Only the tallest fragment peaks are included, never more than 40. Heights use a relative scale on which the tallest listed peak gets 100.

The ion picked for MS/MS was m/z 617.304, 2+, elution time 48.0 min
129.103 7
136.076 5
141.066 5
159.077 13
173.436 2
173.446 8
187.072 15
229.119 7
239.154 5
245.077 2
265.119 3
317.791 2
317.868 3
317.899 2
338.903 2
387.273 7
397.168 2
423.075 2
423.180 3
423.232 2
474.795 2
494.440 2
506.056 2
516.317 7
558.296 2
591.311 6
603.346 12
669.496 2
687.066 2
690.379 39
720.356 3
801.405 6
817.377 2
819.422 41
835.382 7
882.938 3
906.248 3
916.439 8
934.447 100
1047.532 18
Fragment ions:
y(3)	387.273
y(4)	516.317
y(5)	603.346
y(6)	690.379
y(7)	819.422
y(8)	934.447
y(9)	1047.532
b(2)	187.072
y(7)-H2O	801.405
y(8)-H2O	916.439
b(4)-H2O	397.168
a(2)	159.077
ID internal	229.119
DE internal	245.077
Top hit: GEIDESSELRV
Reliability: 0.99
Alternative assignments: nothing close
Elemental formula: C50H84N14O22 | Calculated mass: 1232.5885 Da | Intensity explained: 76% | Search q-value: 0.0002 | Organism: Homo sapiens | Observed mass: 1232.593 Da

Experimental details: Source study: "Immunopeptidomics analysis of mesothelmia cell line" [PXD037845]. The sample was taken from Homo sapiens. Proteolytic digestion was not part of the sample preparation. Data were collected on Orbitrap Fusion.